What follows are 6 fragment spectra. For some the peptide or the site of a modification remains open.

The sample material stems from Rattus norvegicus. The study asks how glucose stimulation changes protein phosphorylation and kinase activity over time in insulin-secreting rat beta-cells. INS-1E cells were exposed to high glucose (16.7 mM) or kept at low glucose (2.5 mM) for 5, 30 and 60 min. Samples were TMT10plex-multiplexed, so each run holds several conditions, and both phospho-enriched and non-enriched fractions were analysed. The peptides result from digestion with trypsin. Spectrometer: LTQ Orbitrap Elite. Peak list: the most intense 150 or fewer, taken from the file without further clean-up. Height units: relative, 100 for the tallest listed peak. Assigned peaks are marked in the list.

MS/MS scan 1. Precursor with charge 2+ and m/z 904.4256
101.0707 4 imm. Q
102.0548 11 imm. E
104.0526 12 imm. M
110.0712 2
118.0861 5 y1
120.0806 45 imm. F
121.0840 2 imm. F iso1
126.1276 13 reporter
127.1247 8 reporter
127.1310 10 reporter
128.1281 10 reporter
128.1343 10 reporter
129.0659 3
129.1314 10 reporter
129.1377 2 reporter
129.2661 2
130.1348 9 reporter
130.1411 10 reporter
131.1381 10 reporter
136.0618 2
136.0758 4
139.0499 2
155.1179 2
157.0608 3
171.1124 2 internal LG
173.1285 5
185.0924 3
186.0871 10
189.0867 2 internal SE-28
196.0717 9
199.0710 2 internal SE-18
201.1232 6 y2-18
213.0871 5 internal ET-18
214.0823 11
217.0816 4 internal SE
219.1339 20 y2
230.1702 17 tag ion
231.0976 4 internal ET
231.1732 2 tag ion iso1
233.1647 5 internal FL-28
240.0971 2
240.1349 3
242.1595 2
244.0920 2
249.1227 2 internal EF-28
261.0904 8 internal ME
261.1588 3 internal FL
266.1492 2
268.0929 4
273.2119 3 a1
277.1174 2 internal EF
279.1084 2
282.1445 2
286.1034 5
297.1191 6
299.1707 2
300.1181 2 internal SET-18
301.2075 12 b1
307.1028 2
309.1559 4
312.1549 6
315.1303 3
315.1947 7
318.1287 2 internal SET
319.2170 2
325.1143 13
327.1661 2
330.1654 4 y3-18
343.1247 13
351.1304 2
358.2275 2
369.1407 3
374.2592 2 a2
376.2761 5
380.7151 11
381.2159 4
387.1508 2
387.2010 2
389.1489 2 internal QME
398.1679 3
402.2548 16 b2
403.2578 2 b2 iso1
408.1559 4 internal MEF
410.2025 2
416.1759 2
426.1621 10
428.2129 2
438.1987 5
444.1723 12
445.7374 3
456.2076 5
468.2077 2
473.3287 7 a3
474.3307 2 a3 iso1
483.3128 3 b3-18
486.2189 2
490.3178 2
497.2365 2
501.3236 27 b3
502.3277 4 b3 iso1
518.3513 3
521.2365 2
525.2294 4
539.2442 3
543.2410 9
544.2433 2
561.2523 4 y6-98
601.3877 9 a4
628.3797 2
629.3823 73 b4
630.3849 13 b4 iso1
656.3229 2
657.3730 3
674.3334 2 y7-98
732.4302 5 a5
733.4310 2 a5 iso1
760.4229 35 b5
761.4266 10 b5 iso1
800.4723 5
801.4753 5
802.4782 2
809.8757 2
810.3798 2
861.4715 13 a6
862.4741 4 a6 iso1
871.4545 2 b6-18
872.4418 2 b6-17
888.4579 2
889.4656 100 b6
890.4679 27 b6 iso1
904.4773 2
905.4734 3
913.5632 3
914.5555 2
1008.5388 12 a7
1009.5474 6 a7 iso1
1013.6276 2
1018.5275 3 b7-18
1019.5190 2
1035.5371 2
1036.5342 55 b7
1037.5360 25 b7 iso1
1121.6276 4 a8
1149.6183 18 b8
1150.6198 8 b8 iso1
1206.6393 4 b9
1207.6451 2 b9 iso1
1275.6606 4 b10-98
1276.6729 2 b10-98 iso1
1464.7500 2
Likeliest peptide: [TMT6plex]-ATVQMEFLGS[Phospho]SETV, weak; or [TMT6plex]-ATVQMEFLGSS[Phospho]ETV, weak
Too few site-determining ions to place the modification firmly.

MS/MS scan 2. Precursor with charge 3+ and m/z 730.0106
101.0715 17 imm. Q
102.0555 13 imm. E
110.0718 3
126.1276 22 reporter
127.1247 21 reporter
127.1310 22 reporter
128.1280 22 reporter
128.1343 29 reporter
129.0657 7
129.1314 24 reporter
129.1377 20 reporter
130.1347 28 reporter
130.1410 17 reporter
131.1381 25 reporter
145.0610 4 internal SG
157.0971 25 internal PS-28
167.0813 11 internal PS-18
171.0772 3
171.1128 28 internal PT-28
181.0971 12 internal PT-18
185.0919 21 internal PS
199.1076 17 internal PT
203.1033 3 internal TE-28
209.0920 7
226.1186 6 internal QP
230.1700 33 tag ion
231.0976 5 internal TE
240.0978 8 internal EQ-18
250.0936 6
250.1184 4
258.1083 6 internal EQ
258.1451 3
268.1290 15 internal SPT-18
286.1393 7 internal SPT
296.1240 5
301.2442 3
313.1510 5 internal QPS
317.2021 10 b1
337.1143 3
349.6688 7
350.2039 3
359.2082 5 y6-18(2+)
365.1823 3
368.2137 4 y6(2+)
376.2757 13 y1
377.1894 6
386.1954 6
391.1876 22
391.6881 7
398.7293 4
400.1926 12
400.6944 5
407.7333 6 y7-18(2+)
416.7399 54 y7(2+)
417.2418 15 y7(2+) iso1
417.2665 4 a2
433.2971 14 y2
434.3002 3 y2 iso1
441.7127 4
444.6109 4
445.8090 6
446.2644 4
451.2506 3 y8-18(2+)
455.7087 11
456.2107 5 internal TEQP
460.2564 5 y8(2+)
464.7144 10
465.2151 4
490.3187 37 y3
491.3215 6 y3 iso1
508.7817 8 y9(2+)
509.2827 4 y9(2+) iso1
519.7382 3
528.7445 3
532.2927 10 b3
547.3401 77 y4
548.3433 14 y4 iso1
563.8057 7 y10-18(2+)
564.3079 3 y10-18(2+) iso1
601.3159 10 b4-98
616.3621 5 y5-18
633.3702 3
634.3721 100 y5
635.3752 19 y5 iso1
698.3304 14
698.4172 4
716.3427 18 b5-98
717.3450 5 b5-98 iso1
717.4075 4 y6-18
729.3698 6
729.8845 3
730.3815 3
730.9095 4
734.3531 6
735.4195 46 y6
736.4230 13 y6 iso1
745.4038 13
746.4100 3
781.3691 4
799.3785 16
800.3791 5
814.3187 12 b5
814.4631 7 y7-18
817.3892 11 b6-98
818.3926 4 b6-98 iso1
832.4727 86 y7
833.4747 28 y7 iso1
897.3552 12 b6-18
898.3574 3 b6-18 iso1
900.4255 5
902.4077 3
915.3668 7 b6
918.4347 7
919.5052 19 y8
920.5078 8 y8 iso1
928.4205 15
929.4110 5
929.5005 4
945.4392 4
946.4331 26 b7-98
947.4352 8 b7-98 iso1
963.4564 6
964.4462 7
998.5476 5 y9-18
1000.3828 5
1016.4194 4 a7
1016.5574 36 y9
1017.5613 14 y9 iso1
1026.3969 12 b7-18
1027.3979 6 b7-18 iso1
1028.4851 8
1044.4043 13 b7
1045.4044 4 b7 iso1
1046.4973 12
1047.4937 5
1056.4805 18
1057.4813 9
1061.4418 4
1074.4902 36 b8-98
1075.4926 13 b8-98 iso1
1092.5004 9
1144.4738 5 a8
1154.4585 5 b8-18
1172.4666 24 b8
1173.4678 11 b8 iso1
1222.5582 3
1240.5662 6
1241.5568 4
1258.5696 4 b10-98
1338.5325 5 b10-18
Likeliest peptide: [TMT6plex]-SQSS[Phospho]DTEQPSPTSGGGK[TMT6plex], strong; or [TMT6plex]-SQS[Phospho]SDTEQPSPTSGGGK[TMT6plex], very weak
Too few site-determining ions to place the modification firmly.

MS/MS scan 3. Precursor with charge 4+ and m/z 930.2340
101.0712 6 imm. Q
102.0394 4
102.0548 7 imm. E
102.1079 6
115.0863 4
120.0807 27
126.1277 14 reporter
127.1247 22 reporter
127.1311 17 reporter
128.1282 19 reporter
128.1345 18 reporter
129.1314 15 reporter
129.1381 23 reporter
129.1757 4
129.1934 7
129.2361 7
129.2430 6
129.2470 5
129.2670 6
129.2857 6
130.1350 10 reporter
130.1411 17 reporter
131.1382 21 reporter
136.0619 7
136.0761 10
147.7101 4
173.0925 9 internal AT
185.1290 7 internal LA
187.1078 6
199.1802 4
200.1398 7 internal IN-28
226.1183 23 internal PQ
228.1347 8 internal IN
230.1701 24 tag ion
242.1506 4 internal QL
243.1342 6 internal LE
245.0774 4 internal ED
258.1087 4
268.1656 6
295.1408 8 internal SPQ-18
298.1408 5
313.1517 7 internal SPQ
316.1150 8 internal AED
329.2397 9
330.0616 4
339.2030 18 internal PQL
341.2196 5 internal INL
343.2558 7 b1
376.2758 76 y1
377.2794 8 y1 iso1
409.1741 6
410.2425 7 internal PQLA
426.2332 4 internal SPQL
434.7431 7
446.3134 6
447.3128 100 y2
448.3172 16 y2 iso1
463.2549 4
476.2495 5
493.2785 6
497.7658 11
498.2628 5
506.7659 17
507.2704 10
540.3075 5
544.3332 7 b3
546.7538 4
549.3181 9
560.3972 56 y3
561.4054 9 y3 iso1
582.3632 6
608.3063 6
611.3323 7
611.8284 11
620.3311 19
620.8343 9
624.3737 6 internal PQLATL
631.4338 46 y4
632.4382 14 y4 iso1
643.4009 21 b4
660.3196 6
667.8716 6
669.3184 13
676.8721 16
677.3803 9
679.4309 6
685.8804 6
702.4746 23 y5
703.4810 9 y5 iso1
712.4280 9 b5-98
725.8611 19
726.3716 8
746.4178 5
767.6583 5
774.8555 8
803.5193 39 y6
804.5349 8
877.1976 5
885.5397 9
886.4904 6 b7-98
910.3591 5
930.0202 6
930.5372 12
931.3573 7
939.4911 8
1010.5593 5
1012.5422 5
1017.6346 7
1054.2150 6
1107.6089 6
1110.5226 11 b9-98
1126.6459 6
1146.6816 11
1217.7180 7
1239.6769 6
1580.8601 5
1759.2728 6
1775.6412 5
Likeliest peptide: [TMT6plex]-LSNVS[Phospho]SSGS[Phospho]INLLESPQLATLAEDVTAALAK[TMT6plex], very weak; or [TMT6plex]-LSNVSS[Phospho]SGS[Phospho]INLLESPQLATLAEDVTAALAK[TMT6plex], very weak; or [TMT6plex]-LSNVSSS[Phospho]GS[Phospho]INLLESPQLATLAEDVTAALAK[TMT6plex], very weak; or [TMT6plex]-LSNVS[Phospho]S[Phospho]SGSINLLESPQLATLAEDVTAALAK[TMT6plex], very weak
Too few site-determining ions to place the modification firmly.

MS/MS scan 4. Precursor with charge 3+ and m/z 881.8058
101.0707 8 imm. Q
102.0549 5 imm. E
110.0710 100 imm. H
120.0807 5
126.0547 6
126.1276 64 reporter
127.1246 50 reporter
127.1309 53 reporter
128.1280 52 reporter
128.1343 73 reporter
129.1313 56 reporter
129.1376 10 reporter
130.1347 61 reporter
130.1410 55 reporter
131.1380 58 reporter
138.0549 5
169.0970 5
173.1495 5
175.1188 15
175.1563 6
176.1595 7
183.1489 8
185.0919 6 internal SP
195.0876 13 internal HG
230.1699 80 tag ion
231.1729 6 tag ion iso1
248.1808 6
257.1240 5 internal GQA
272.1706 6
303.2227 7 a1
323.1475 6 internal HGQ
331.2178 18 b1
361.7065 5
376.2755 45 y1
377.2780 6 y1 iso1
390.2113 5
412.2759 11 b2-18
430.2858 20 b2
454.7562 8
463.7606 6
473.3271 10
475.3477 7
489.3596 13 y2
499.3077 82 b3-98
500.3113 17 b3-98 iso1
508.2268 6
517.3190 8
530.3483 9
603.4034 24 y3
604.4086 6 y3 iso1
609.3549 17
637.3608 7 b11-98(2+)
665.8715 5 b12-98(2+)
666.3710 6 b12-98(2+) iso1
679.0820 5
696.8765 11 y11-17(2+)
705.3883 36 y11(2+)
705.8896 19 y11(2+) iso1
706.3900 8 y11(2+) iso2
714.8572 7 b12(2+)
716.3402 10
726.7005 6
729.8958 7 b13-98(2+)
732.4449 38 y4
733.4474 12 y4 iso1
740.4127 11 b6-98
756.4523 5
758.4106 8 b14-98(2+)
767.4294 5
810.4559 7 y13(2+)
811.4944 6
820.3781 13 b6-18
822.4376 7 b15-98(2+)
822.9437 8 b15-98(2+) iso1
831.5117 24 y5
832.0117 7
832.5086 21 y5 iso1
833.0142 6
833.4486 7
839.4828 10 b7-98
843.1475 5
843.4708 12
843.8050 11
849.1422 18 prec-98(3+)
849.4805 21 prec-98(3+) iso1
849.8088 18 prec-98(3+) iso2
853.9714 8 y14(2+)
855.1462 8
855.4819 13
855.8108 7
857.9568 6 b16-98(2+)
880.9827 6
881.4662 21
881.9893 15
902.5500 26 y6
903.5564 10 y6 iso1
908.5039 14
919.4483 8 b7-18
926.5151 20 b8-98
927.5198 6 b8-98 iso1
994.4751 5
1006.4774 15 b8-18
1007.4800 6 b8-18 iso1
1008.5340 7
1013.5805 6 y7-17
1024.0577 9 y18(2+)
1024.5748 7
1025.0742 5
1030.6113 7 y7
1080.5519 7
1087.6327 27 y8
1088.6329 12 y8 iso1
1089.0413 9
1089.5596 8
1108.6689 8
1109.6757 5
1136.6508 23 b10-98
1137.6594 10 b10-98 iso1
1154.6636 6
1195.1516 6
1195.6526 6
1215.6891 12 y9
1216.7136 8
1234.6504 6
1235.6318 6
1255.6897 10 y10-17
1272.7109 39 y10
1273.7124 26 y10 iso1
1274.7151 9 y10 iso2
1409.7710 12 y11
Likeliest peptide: [TMT6plex]-TVS[Phospho]PGSVSPIHGQGQAVENLK[TMT6plex], very strong

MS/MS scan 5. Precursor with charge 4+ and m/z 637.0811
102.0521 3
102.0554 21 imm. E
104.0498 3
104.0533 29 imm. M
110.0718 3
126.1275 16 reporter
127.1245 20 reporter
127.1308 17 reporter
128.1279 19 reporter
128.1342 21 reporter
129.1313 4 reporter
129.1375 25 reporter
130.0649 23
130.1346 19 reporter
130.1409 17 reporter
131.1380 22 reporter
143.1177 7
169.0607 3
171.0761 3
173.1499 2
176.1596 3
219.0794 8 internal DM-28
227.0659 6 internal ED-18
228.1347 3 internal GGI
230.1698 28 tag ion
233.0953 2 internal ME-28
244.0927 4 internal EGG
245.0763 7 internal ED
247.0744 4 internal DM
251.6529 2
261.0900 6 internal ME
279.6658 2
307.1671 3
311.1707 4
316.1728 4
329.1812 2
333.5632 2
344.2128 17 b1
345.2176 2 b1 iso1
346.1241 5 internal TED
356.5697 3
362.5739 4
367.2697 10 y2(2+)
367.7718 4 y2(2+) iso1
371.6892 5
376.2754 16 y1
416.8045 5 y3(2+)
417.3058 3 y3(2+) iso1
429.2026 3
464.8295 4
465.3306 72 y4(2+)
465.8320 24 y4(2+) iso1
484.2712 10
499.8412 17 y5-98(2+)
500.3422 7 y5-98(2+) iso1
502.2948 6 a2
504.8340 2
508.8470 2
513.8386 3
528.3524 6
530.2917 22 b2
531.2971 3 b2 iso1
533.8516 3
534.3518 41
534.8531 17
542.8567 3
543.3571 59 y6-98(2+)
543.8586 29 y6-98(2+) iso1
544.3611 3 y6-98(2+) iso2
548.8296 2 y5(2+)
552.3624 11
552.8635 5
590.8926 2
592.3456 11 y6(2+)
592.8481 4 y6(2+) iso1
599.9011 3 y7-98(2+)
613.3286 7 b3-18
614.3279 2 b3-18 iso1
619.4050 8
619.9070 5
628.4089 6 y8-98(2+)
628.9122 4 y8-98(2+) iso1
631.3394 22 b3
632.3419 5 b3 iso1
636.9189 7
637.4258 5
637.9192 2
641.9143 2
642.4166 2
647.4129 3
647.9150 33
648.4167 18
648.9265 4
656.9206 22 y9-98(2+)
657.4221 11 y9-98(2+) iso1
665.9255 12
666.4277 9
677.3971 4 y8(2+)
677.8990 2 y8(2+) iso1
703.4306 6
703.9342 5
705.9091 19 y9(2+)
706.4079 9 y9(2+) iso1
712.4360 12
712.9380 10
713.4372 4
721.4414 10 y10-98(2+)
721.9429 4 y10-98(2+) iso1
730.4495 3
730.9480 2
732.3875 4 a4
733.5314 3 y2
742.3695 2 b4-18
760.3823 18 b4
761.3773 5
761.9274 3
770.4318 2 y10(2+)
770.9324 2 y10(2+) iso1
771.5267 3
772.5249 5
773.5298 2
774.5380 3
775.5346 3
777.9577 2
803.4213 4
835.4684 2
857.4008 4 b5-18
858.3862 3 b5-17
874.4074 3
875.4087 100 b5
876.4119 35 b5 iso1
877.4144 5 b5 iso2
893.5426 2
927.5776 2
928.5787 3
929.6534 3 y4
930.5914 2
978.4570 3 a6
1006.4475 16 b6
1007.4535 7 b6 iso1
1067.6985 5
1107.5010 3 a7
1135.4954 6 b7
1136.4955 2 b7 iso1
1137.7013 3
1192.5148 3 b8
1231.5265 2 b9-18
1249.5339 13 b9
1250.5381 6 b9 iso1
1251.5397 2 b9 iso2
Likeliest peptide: [TMT6plex]-NWTEDMEGGISS[Phospho]PVK[TMT6plex]K[TMT6plex], very strong

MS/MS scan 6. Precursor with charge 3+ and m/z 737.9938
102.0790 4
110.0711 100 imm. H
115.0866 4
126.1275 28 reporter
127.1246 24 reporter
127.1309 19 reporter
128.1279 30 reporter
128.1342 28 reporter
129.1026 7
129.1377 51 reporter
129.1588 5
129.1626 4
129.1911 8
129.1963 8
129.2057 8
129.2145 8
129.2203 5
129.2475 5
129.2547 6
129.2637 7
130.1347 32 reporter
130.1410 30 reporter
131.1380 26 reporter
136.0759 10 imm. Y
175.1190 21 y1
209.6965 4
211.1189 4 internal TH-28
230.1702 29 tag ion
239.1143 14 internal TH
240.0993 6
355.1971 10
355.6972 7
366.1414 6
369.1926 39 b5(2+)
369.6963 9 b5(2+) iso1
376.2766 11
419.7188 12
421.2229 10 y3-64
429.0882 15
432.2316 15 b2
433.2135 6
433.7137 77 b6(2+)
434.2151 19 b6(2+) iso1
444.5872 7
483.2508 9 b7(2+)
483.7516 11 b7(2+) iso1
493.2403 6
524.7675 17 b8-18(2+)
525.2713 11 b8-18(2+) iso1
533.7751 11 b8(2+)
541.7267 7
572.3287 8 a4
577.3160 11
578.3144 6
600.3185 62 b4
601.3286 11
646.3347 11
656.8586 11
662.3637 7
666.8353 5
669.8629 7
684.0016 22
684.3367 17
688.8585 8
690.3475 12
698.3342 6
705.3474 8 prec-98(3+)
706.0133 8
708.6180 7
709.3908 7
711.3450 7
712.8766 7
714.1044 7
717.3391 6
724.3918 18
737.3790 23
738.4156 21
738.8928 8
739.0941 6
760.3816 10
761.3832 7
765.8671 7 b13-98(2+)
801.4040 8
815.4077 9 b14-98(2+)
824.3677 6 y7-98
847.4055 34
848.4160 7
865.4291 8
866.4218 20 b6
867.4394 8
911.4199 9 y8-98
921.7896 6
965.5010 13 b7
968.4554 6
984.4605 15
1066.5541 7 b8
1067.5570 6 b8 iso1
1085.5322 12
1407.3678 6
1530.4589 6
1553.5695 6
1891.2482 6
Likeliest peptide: [TMT6plex]-DSPAHEVTHSNS[Phospho]GVYM[Oxidation]R, moderate; or [TMT6plex]-DSPAHEVTHS[Phospho]NSGVYM[Oxidation]R, very weak
Too few site-determining ions to place the modification firmly.